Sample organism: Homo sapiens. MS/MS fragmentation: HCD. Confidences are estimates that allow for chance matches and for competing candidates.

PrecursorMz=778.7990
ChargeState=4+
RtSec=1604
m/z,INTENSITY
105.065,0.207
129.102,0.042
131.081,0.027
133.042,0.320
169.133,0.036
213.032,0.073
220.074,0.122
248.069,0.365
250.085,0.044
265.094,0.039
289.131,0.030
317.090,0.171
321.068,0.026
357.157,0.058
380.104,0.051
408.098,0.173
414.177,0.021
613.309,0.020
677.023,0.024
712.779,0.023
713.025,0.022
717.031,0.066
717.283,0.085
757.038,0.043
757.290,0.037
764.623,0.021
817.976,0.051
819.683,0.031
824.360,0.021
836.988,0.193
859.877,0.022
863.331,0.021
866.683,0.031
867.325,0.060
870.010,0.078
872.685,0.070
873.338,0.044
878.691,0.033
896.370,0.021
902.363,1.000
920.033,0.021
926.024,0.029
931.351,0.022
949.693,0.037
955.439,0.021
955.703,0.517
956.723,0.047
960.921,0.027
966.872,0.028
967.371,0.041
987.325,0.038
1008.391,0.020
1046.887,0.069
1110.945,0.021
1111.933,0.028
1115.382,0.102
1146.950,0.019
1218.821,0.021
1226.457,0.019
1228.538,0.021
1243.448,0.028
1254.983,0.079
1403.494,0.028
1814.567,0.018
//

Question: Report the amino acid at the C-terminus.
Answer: Alanine, written A.

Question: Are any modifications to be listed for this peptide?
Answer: Yes - carbamidomethylation on C2, carbamidomethylation on C3, carbamidomethylation on C7, carbamidomethylation on C10, carbamidomethylation on C14, carbamidomethylation on C16, carbamidomethylation on C23, carbamidomethylation on C25 and carbamidomethylation on C26.

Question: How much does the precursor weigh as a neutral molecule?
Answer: The m/z less the proton mass (1.00728), all multiplied by 4, is 3111.167 Da.

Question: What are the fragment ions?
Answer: 250.085 y2+ +C[+57.0215]A, 987.325 y8+, 1115.382 y10+ +GA, 1403.494 y12+ +C[+57.0215]K, 867.325 y15++ +GC[+57.0215]I, 931.351 y16++ +Q, 966.872 y17++ +A, 1046.887 y18++ +C[+57.0215], 1110.945 y19++ +K, 1226.457 y21++ +C[+57.0215]A, 817.976 y21+++, 1254.983 y22++ +G, 836.988 y22+++, 870.010 y23+++ +V, 902.363 y24+++ +P, 677.023 y24++++, 955.703 y25+++ +C[+57.0215], 717.031 y25++++, 757.038 y26++++ +C[+57.0215], 248.069 b2+ +SC[+57.0215], 408.098 b3+ +C[+57.0215], 872.685 b23+++, 1008.391 b26+++ +SC[+57.0215]C[+57.0215], 220.074 a2+, 380.104 a3+, 289.131 int(KC[+57.0215]), 321.068 int(C[+57.0215]C[+57.0215]), 357.157 int(C[+57.0215]PV), 414.177 int(C[+57.0215]PVG), 613.309 int(PVGC[+57.0215]AK), 133.042 imm C(cam), 717.283 y25++++ iso1, 757.290 y26++++ iso1, 967.371 y17++ iso1

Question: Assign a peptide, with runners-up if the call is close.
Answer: SC[+57.0215]C[+57.0215]PVGC[+57.0215]AKC[+57.0215]AQGC[+57.0215]IC[+57.0215]KGASDKC[+57.0215]SC[+57.0215]C[+57.0215]A, almost certain